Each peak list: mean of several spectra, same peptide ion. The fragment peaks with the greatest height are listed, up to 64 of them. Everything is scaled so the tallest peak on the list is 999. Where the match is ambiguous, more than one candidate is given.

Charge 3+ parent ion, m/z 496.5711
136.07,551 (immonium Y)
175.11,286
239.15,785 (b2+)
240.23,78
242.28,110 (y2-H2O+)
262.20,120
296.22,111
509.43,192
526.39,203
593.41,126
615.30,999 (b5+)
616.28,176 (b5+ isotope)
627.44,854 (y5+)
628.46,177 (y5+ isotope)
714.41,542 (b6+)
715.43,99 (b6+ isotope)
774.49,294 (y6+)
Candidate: THNFDVM(ox)YGFLK (90%)
Elemental formula: C69H98N16O19S | Explained intensity: 80%

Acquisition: The sample comes from Zea mays. The peptide ions were fragmented by HCD. Low-resolution MS/MS; allow 0.5 m/z on fragment masses.